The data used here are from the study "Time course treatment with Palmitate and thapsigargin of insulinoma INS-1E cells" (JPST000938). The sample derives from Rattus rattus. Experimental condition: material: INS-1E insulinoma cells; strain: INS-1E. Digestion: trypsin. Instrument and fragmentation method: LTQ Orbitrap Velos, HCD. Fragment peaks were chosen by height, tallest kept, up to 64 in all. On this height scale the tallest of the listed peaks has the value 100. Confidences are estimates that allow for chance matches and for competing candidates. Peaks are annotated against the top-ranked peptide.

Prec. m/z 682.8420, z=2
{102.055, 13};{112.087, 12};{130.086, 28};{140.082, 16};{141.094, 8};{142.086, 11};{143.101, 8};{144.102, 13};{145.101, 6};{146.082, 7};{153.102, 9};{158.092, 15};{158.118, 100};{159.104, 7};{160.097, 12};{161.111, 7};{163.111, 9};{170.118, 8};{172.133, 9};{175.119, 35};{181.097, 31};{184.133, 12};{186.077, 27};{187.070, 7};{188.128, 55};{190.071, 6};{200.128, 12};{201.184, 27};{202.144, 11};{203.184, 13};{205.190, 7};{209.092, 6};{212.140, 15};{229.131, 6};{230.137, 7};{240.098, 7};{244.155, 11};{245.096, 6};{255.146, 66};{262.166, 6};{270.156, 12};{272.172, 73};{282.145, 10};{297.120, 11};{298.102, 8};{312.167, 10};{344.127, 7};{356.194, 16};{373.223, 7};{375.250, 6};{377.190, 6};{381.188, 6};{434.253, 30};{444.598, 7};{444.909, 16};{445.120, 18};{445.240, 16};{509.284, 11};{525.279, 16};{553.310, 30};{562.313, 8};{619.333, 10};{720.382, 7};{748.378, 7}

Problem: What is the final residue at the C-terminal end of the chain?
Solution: R = arginine.

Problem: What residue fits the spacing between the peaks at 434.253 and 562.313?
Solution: The two peaks differ by 128.060; this matches glutamine (Q), residue mass 128.059.

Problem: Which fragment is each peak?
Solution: 175.119 y_1+ +R; 272.172 y_2+ +P; 373.223 y_3+ +T; 434.253 b_1+ +[+304.2054]-E; 562.313 b_2+ +Q; 619.333 b_3+ +G; 748.378 b_4+ +E; 158.092 y_1-NH3+; 255.146 y_2-NH3+; 356.194 y_3-NH3+; 553.310 y_5-CH4SO+; 720.382 a_4+; 102.055 imm(E); 112.087 imm(R-NH3)

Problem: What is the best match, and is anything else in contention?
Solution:
1. [+304.2054]-EQGEPM[+15.9949]TPR [99%]